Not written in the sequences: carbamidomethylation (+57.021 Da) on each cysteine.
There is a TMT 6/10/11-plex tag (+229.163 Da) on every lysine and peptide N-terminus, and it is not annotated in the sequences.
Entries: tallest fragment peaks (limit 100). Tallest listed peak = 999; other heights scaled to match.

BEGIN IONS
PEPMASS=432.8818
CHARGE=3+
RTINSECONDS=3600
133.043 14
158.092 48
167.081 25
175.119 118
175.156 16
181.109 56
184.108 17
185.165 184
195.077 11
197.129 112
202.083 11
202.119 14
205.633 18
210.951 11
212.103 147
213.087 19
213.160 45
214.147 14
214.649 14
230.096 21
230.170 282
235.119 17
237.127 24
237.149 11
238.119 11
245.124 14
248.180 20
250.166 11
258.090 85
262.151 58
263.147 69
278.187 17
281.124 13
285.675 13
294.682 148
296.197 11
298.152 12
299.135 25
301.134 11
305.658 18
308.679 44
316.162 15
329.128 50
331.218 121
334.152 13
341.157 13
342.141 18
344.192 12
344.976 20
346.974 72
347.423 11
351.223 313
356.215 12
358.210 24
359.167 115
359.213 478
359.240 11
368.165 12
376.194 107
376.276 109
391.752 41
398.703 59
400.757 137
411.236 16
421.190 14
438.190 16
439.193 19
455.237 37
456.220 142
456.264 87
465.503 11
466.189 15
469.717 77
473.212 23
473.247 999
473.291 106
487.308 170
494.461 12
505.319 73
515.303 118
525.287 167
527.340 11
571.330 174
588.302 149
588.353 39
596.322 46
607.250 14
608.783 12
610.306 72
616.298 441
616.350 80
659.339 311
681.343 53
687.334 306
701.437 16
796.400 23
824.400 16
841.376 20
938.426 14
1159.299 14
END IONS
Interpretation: EPCAHPNSR
Assignment confidence: very high, 99%
Modified residues: only the fixed ones | Calculated mass: 1295.6244 Da | Error: -0.6 ppm | Matched intensity: 61% | Bonds covered: 8 of 8 | Observed mass: 1295.624 Da | Order taken from the database: none
Annotation: immonium C(cam) (133.043), y(1)-NH3 (158.092), y(1) (175.119), internal-PN-CO (184.108), internal-NS (202.083), internal-PN (212.103), internal-PC-CO (230.096), intact tag (230.170), internal-HP (235.119), y(4)^2 (237.127), y(2)-NH3 (245.124), internal-PC (258.090), y(2) (262.151), internal-PNS-H2O (281.124), internal-PNS (299.135), y(5)^2 (305.658), internal-PCA (329.128), a(1) (331.218), y(3)-NH3 (359.167), b(1) (359.213), y(3) (376.194), y(7)^2 (421.190), y(4)-H2O (455.237), y(4)-NH3 (456.220), b(2) (456.264), internal-PCAH (466.189), y(8)^2 (469.717), y(4) (473.247), a(3) (588.302), y(5) (610.306), b(3) (616.298), a(4) (659.339), y(6) (681.343), b(4) (687.334), a(5) (796.400), b(5) (824.400), y(7) (841.376), y(8) (938.426)

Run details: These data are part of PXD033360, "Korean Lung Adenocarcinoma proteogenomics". Taxon: Homo sapiens. Recorded for this sample: material: lung tissue; clinical group: never-smoker lung adenocarcinoma without EGFR or ALK alteration; extract: tryptic peptides, high-pH reversed-phase fraction, global proteome; fraction: 11. Proteins were proteolysed with trypsin. MS/MS on Q Exactive, fragmentation by HCD.